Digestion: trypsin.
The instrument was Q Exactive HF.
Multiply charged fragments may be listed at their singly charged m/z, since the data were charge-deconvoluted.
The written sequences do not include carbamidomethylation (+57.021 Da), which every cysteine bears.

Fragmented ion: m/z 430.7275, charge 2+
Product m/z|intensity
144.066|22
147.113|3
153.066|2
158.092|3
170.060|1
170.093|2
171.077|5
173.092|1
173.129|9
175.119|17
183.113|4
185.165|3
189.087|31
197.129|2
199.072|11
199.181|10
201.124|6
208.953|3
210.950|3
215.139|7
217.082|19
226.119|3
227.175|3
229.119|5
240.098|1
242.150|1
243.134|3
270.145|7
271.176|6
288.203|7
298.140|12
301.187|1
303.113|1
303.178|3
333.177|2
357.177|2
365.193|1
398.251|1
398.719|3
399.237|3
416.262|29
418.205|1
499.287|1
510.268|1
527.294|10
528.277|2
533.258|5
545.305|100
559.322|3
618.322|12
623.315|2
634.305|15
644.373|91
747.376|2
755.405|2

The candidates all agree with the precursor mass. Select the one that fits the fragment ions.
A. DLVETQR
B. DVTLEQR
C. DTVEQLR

Answer: C

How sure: confident, 99%
Ions assigned:
y1 +R	175.119
y2 +L	288.203
y3 +Q	416.262
y4 +E	545.305
y5 +V	644.373
b2 +DT	217.082
y1-NH3	158.092
y2-NH3	271.176
y3-H2O	398.251
y3-NH3	399.237
y4-H2O	527.294
y4-NH3	528.277
b2-H2O	199.072
b3-H2O	298.140
a2	189.087
internal-TV-CO	173.129
internal-TV-H2O	183.113
internal-TV	201.124
internal-VE	229.119
internal-QL	242.150
internal-VEQ	357.177